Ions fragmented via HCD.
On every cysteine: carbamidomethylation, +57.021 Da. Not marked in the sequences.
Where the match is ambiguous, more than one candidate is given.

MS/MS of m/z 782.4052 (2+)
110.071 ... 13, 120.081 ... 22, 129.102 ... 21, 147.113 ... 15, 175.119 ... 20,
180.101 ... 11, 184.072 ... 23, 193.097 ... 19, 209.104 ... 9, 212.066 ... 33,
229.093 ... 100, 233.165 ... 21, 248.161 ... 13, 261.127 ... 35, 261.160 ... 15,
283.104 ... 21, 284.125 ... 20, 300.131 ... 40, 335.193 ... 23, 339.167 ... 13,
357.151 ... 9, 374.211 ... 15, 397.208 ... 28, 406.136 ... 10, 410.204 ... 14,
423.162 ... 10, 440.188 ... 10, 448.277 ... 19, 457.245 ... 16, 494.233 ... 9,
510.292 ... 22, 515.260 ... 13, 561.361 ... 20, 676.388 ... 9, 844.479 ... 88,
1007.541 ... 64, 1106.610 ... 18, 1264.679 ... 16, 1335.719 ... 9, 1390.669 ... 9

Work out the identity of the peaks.
mz,ion
129.102,y1-H2O
147.113,y1
212.066,b2-NH3
229.093,b2
248.161,y2
283.104,b3-NH3
284.125,internal PAD
300.131,b3
335.193,y3
357.151,b4
397.208,internal PADL
440.188,b5-H2O
448.277,y4
510.292,internal PADLL
561.361,y5
676.388,y6
844.479,y8
1007.541,y9
1106.610,y10
1264.679,y12
1335.719,y13

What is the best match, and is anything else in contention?
NNAGTVYPADLLSTK - secure

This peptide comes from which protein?
17-beta-hydroxysteroid dehydrogenase 13 (HSD17B13, Q7Z5P4), residues 119 to 133.

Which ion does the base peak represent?
The peak at m/z 229.093 is assigned to b2, which represents the first 2 residues (NN), charge 1+.

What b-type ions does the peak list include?
b2, b3 and b4.

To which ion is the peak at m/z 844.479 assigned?
Identity of m/z 844.479: y8 - the last 8 residues (PADLLSTK), charge 1+.